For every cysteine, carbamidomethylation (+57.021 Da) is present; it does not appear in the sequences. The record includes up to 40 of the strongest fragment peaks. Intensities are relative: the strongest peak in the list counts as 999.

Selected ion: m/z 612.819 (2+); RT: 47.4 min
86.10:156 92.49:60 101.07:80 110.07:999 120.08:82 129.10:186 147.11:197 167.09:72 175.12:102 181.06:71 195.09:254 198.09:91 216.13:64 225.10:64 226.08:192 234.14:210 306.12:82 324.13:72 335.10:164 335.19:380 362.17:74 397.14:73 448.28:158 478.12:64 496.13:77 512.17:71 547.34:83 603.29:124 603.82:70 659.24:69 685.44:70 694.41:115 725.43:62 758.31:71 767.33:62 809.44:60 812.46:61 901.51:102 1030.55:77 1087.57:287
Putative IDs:
1) HGESELNLIGR, 0.80
2) HGESELNLLGR, 0.15
Leucine and isoleucine cannot be told apart here.
Neutral mass: 1223.623 Da
Assigned peaks (first sequence):
mz,ion
86.10,L/I immonium
110.07,H immonium
167.09,a(2)
175.12,y(1)
195.09,b(2)
306.12,b(3)-H2O
324.13,b(3)
603.82,parent-H2O 2+
685.44,y(6)
767.33,b(7)
901.51,y(8)
1030.55,y(9)
1087.57,y(10)

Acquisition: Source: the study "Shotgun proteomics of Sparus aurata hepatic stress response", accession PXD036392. Source organism: Sparus aurata. Protein digestion was performed with trypsin. Instrument | Q Exactive.